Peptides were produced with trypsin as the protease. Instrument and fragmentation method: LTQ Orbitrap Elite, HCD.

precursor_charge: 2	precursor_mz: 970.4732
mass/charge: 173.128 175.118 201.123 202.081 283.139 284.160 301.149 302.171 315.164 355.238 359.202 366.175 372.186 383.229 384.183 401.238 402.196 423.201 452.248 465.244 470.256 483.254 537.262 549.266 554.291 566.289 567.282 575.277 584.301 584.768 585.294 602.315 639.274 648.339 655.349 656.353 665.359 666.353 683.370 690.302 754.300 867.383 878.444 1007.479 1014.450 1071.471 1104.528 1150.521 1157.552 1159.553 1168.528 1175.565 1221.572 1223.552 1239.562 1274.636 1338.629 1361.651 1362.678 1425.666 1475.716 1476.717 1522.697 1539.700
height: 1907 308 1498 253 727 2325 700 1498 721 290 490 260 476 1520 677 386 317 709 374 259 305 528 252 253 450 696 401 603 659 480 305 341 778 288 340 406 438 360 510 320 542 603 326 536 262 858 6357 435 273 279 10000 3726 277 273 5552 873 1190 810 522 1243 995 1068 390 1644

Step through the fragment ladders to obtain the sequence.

Neutral mass 1938.932 Da (precursor m/z 970.4732, 2+).

y series | from C-terminus | start H2O + H+ (19.018):
y1 175.118: +156.100 = R
y3 423.201: +248.083 = tentatively M(+15.99) + T, order unknown
y5 639.274: +216.073 = tentatively D + T, or E + S, order unknown
y6 754.300: +115.026 = D
y7 867.383: +113.083 = L/I
y8 1014.450: +147.067 = F
y9 1071.471: +57.021 = G
y10 1168.528: +97.057 = P
y11 1239.562: +71.034 = A
y12 1338.629: +99.067 = V
y13 1425.666: +87.037 = S
y14 1539.700: +114.034 = N
Spacing between the final y ion and MH+: 400.24 = an unread stretch

Starting from a proton (1.007), the b series reads from the N-terminus:
b2 201.123: +200.116 = tentatively L/I + S, or T + V, order unknown
b3 302.171: +101.048 = T
b4 401.238: +99.067 = V
b6 602.315: +201.077 = tentatively N + S, order unknown

Putting the steps together: <gap 200.116>TVNSVAPGFLD<gap 216.073><gap 248.083>R. This is not a full sequence. Each L may be isoleucine.

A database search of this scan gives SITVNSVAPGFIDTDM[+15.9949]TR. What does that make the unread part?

200.116 Da is SI, whose residues add up to 200.116.
216.073 Da is TD, whose residues add up to 216.075.
248.083 Da is M[+15.9949]T, whose residues add up to 248.083.
Peptide mass: 1938.936 Da (calculated).

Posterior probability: 0.99
Interpreted peaks:
175.118,y1 +R
423.201,y3 +M[+15.9949]T
639.274,y5 +TD
754.300,y6 +D
867.383,y7 +I
1014.450,y8 +F
1071.471,y9 +G
1168.528,y10 +P
584.768,y10++
1239.562,y11 +A
1338.629,y12 +V
1425.666,y13 +S
1539.700,y14 +N
201.123,b2 +SI
302.171,b3 +T
401.238,b4 +V
602.315,b6 +NS
359.202,y3-CH4SO
575.277,y5-CH4SO
690.302,y6-CH4SO
1007.479,y9-CH4SO
1104.528,y10-CH4SO
1150.521,y10-H2O
1175.565,y11-CH4SO
1274.636,y12-CH4SO
1475.716,y14-CH4SO
284.160,b3-H2O
383.229,b4-H2O
584.301,b6-H2O
683.370,b7-H2O
173.128,a2
202.081,int(NS)
283.139,int(VNS-H2O)
301.149,int(VNS)
315.164,int(TVN)
372.186,int(NSVA)
402.196,int(TVNS)
1476.717,y14-CH4SO M+1